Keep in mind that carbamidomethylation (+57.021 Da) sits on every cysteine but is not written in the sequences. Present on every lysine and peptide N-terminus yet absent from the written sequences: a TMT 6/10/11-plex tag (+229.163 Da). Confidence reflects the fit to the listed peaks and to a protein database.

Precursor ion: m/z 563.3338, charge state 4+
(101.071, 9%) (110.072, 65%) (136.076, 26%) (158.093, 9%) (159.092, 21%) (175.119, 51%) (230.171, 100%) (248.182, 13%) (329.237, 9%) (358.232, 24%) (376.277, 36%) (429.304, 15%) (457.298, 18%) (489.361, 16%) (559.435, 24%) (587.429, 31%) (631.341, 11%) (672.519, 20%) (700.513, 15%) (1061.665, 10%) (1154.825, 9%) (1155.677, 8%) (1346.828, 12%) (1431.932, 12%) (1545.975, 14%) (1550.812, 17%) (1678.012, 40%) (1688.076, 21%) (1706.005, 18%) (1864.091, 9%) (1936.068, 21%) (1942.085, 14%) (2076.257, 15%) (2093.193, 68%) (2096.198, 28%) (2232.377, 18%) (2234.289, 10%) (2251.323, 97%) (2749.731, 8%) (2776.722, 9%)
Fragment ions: {"175.119": "y1", "1550.812": "y10", "587.429": "b1", "700.513": "b2", "1154.825": "b4", "1431.932": "b6", "1545.975": "b7", "1706.005": "b8", "158.093": "y1-NH3", "559.435": "a1", "672.519": "a2", "1678.012": "a8", "136.076": "Imm-Y", "159.092": "Imm-W", "230.171": "intact tag"}
Best hit: KLPKYNNCWLAR, 0.99
Modified residues: only the fixed ones
Mass error: -0.6 ppm
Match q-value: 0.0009
Source protein: Phosphoenolpyruvate carboxykinase [GTP], mitochondrial (PCK2, Q16822)
Measured neutral mass: 2249.306 Da
Order taken from the database: P3-K4, Y5-N6, W9-A11

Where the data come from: Derived from Homo sapiens. The digestion used trypsin. Instrument: Q Exactive HF-X. Processing: isotope clusters collapsed and converted to charge 1; other peaks left as measured.